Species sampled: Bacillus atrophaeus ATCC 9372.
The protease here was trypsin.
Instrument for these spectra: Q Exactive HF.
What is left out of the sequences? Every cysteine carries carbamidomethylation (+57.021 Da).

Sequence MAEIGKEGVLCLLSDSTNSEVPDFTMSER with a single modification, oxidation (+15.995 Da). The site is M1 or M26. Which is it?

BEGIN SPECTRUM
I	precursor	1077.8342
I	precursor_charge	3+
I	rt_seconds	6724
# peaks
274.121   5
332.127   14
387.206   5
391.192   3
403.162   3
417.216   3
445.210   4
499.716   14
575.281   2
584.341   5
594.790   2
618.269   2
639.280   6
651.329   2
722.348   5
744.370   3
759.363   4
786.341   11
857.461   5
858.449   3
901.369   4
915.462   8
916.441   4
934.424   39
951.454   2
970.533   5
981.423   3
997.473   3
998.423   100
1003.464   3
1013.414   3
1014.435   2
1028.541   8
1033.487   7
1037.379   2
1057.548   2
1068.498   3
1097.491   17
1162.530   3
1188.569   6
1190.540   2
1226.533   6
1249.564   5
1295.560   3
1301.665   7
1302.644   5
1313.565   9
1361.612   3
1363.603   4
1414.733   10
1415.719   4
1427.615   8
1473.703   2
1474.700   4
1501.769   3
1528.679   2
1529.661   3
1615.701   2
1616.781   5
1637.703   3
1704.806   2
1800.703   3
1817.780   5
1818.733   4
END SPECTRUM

A fit to b3 at 332.127, y8 at 998.423 and y9 at 1097.491 is obtained with M26 and not with M1. Assigned site M26: MAEIGKEGVLCLLSDSTNSEVPDFTM(ox)SER.

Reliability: 0.99
Explained peaks: [(274.121, "int. LC"), (332.127, "b3"), (387.206, "int. LCL"), (391.192, "y3"), (417.216, "a4"), (445.210, "b4"), (499.716, "y8 2+"), (575.281, "y5-CH4SO"), (594.790, "b11 2+"), (639.280, "y5"), (651.329, "b12 2+"), (722.348, "y6-CH4SO"), (759.363, "b7"), (786.341, "y6"), (901.369, "y7"), (915.462, "b9"), (934.424, "y8-CH4SO"), (951.454, "b18-NH3 2+"), (998.423, "y8"), (1003.464, "b19 2+"), (1028.541, "b10"), (1033.487, "y9-CH4SO"), (1097.491, "y9"), (1162.530, "y10-CH4SO"), (1188.569, "b11"), (1226.533, "y10"), (1249.564, "y11-CH4SO"), (1295.560, "y11-H2O"), (1301.665, "b12"), (1313.565, "y11"), (1363.603, "y12-CH4SO"), (1414.733, "b13"), (1427.615, "y12"), (1501.769, "b14"), (1528.679, "y13"), (1615.701, "y14"), (1616.781, "b15"), (1800.703, "y16-NH3"), (1817.780, "y16")]